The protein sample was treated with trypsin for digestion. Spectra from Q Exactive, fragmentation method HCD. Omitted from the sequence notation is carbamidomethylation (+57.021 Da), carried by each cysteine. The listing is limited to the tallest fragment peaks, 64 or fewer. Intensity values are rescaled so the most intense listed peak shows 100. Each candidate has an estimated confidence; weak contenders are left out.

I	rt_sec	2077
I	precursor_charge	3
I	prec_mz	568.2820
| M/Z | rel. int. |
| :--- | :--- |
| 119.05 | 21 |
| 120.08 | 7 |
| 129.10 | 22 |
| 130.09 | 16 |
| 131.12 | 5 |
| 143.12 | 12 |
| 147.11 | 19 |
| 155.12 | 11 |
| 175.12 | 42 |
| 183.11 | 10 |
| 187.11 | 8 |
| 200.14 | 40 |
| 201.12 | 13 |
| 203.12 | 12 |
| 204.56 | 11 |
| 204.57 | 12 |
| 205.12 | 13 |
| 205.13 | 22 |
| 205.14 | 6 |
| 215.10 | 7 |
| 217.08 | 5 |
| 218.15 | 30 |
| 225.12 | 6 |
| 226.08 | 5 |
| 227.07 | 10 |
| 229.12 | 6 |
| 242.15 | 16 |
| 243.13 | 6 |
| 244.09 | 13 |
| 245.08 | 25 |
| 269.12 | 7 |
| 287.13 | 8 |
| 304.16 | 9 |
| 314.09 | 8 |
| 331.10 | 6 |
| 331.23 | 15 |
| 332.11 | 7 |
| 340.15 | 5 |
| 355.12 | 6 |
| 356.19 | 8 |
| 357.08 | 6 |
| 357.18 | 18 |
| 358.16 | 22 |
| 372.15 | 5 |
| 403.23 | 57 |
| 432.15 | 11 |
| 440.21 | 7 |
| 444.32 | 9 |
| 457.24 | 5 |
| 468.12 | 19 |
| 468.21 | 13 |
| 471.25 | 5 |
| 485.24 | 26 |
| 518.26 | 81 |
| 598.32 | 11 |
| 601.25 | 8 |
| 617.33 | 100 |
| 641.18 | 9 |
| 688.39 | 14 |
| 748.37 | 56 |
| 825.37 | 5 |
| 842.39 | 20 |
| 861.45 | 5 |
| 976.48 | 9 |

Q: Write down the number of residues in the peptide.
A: Peptide length = 14 residues.

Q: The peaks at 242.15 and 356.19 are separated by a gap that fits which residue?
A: Gap of 114.04 observed, consistent with residue mass 114.04 for asparagine (N).

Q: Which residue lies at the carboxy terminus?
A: Residue: arginine (R).

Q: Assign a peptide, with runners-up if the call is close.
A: LQNEIEDLMVDVER [near certain, 99%]

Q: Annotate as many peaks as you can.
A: 175.12 y1; 187.11 VD-CO internal; 201.12 DL-CO internal; 215.10 VD internal; 217.08 ED-CO internal; 225.12 b2-NH3; 226.08 NE-H2O internal; 227.07 ED-H2O internal; 229.12 DL internal; 242.15 b2; 243.13 EI internal; 244.09 NE internal; 245.08 ED internal; 287.13 y2-NH3; 304.16 y2; 340.15 IED-H2O internal; 356.19 b3; 357.18 NEI internal; 358.16 IED internal; 372.15 QNE internal; 403.23 y3; 457.24 a4; 468.21 b4-NH3; 471.25 IEDL internal; 485.24 b4; 518.26 y4; 598.32 b5; 617.33 y5; 748.37 y6; 825.37 b7-NH3; 842.39 b7; 861.45 y7; 976.48 y8

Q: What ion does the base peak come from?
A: m/z: 617.33 | Ion: y5 | Description: the last 5 residues (VDVER), charge 1+

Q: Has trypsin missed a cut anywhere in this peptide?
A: The peptide contains none.